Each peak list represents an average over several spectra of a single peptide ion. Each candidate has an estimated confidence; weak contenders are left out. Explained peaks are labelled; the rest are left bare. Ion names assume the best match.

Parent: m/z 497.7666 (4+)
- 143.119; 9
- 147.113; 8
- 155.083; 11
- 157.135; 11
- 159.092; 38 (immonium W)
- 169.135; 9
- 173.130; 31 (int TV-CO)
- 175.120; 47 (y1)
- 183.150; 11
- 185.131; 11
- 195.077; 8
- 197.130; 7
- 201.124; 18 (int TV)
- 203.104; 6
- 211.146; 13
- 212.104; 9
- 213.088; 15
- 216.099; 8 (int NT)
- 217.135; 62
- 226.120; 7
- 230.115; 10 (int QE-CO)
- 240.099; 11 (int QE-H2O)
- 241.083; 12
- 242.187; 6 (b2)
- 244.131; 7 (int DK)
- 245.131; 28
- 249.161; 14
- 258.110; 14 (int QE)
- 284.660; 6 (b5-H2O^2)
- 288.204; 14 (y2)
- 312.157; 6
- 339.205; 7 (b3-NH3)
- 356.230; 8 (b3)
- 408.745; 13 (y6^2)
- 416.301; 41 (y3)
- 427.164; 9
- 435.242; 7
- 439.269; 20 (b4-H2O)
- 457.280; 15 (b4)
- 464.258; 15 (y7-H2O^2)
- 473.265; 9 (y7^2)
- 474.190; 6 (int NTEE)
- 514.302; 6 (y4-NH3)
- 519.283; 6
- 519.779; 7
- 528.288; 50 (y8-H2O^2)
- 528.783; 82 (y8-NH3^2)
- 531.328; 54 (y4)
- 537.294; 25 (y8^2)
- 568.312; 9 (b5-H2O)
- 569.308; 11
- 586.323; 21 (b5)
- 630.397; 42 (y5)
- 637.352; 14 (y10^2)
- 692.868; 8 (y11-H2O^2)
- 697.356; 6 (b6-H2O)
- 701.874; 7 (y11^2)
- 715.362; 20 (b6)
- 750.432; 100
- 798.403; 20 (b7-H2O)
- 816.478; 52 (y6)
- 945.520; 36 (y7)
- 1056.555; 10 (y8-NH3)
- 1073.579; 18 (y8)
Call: KLNTEETVQEWVDKIR
Est. probability: 99%
Alternative assignments: none found
Mods: none
Molecular formula: C87H142N24O29
Monoisotopic mass: 1987.0375 Da
Explained intensity: 68%
Source protein: Tyrosine--tRNA ligase (tyrS, P0AGJ9)
Protein positions: 90-105

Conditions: organism=Escherichia coli. Fragmentation technique: HCD.